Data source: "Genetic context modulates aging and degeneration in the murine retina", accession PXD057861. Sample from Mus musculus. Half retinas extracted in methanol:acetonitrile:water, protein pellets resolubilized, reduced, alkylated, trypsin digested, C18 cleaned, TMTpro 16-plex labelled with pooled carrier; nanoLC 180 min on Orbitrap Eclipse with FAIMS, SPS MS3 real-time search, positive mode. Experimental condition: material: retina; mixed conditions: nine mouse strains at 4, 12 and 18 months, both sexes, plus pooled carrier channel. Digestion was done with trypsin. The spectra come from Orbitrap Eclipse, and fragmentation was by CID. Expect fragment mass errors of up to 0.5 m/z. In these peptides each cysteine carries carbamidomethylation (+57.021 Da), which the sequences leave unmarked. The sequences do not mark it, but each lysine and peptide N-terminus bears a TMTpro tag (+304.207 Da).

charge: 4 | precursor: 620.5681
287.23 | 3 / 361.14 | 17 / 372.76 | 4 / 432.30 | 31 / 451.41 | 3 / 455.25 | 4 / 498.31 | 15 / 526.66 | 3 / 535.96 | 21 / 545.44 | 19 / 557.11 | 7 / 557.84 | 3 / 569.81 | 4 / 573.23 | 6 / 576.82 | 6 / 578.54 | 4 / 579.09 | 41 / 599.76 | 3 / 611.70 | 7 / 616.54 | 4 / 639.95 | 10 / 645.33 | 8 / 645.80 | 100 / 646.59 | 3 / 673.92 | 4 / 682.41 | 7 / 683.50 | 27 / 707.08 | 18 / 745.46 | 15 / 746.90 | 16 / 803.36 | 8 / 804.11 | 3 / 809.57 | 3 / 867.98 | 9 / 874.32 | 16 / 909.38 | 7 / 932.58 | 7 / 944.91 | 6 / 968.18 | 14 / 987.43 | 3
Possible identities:
1) QASAAENHIHELEEALAGER (0.99)
Mods: only the fixed ones
Elemental formula: C98[13C]7H168N30[15N]2O37
Mass error: +0.4 ppm
Share of listed intensity explained: 70%
Bonds covered: 8 of 19
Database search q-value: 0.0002
From protein: Lamin-B2 (Lmnb2, P21619)
Protein positions: 305-324
Species: Mus musculus
Order not shown by the fragments: Q1-E6, N7-H10, L12-E13, G18-R20
Assigned peaks: 287.23: y2-NH3, 361.14: y3, 432.30: y4, 498.31: b11^3+, 545.44: y5, 579.09: b13^3+, 645.33: b4-NH3, 645.80: b15^3+, 682.41: b10^2+, 707.08: b17^3+, 745.46: y7, 746.90: b11^2+, 809.57: y14^2+, 867.98: b13^2+, 874.32: y15^2+ or y8, 932.58: b14^2+, 968.18: b15^2+, 987.43: y9